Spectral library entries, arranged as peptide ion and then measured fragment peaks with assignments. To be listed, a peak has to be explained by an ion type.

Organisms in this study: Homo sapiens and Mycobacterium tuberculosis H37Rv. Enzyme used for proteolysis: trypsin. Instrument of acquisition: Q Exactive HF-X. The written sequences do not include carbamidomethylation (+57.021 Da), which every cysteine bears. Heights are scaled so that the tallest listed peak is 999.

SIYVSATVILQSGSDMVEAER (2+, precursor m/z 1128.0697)
	[101.07, 332] [Imm-Q]
	[136.08, 863] [Imm-Y]
	[173.13, 234] [a2]
	[175.12, 390] [y1]
	[201.12, 493] [b2]
	[364.19, 568] [b3]
	[375.20, 288] [y3]
	[445.24, 189] [b4-H2O]
	[463.25, 171] [b4]
	[486.22, 222] [y4-H2O]
	[504.24, 510] [y4]
	[603.31, 290] [y5]
	[704.36, 291] [b7-H2O]
	[734.35, 444] [y6]
	[803.43, 348] [b8-H2O]
	[993.43, 538] [y9]
	[1080.46, 820] [y10]
	[1191.49, 287] [y11-NH3]
	[1208.52, 682] [y11]
	[1321.60, 840] [y12]
	[1434.69, 999] [y13]
	[1533.75, 274] [y14]
	[1634.80, 231] [y15]
Probability: 0.99

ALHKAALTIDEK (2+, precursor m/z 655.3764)
	[102.06, 76] [Imm-E]
	[110.07, 999] [Imm-H]
	[129.10, 825] [y1-H2O]
	[130.09, 288] [y1-NH3]
	[147.11, 380] [y1]
	[157.13, 88] [a2]
	[201.12, 55] [ID-CO internal]
	[229.12, 45] [ID internal]
	[251.15, 72] [LH internal]
	[258.14, 419] [y2-H2O]
	[266.16, 347] [HK internal]
	[276.15, 343] [y2]
	[304.18, 166] [b3-H2O]
	[322.19, 469] [b3]
	[391.18, 192] [y3]
	[450.28, 120] [b4]
	[503.31, 44] [b5-H2O]
	[504.27, 63] [y4]
	[521.32, 137] [b5]
	[563.32, 564] [y10²⁺]
	[592.35, 90] [b6]
	[605.31, 116] [y5]
	[705.44, 81] [b7]
	[718.40, 77] [y6]
	[789.43, 176] [y7]
	[806.49, 79] [b8]
	[842.46, 68] [y8-H2O]
	[860.47, 596] [y8]
	[988.57, 456] [y9]
	[1034.60, 124] [b10]
	[1125.62, 54] [y10]
Probability: 0.99

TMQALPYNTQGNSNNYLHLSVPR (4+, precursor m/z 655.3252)
	[101.07, 523] [Imm-Q]
	[104.05, 140] [Imm-M]
	[110.07, 578] [Imm-H]
	[136.08, 999] [Imm-Y]
	[159.11, 115] [SV-CO internal]
	[173.13, 211] [LS-CO internal]
	[175.12, 303] [y1]
	[187.11, 129] [SV internal]
	[200.10, 215] [QA internal]
	[201.12, 176] [LS internal]
	[205.10, 399] [a2]
	[212.10, 199] [TQ-H2O internal]
	[230.11, 115] [TQ internal]
	[233.10, 151] [b2]
	[233.13, 324] [PY-CO internal]
	[255.14, 123] [y2-NH3]
	[261.12, 142] [PY internal]
	[272.17, 419] [y2]
	[313.19, 141] [QAL internal]
	[361.15, 209] [b3]
	[371.24, 135] [y3]
	[375.17, 269] [PYN internal]
	[402.24, 131] [y7-H2O²⁺]
	[432.19, 268] [b4]
	[458.27, 364] [y4]
	[476.21, 125] [PYNT internal]
	[545.28, 128] [b5]
	[571.35, 401] [y5]
	[650.34, 123] [y11²⁺]
	[708.41, 667] [y6]
	[727.36, 137] [y13-NH3²⁺]
	[735.88, 378] [y13²⁺]
	[821.50, 273] [y7]
	[984.56, 156] [y8]
Probability: 0.99